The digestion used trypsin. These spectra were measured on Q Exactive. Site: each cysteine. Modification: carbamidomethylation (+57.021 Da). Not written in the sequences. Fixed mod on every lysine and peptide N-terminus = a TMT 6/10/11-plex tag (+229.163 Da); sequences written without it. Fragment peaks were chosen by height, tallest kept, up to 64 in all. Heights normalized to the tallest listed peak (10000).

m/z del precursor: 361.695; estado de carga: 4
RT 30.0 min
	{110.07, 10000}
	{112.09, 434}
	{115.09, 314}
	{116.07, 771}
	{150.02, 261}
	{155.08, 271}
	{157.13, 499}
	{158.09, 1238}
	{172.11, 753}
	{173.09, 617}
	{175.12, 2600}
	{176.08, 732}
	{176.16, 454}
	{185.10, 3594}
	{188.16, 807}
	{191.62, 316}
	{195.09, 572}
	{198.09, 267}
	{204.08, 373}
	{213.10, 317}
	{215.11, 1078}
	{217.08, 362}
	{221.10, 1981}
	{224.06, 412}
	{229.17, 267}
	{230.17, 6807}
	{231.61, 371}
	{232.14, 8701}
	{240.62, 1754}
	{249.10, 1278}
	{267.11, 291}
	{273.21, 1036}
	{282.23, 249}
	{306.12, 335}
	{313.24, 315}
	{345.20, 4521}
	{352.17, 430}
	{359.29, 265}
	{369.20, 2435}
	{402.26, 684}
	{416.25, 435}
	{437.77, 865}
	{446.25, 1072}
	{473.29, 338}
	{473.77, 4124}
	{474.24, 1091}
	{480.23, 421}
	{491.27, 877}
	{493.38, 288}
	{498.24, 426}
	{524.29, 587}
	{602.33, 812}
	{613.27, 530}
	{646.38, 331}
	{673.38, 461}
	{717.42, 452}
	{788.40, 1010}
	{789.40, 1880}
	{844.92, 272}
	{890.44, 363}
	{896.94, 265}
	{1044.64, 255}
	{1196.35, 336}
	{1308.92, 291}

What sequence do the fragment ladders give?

The precursor ion at m/z 361.695 carries charge 4+, so its neutral mass is 1442.751 Da.

y ions: C-terminus first, starting mass water plus a proton (19.018):
y1 175.12: +156.10 = R
y2 232.14: +57.02 = G
y3 369.20: +137.06 = H
y4 498.24: +129.04 = E
y5 613.27: +115.03 = D
The gap from the last y ion to the whole peptide (MH+) is 830.49, which corresponds to an unresolved gap

Reading from the N-terminal end, the b series starts at a proton (1.007):
b1 345.20: +344.19 = D with the terminal +229.16
b2 474.24: +129.04 = E

Given the precursor mass, the b ion at 474.24 and the y ion at 613.27 break bonds that are 357.26 apart: K(+229.16)

The peptide matched here is DEKDEHGR; its mass is calculated as 1442.752 Da.

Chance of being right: 99%
Fragment annotation:
- immonium H, 110.07
- immonium R-NH3, 112.09
- y1-NH3, 158.09
- y1, 175.12
- y3 2+, 185.10
- internal HG, 195.09
- y2-NH3, 215.11
- cleaved tag, 230.17
- y2, 232.14
- y4-H2O 2+, 240.62
- internal EH-H2O, 249.10
- internal EH, 267.11
- b1, 345.20
- y3-NH3, 352.17
- y3, 369.20
- b3 2+, 416.25
- a2, 446.25
- internal KD, 473.29
- b4 2+, 473.77
- b2, 474.24
- y4-H2O, 480.23
- y4, 498.24
- internal EKD, 602.33
- y5, 613.27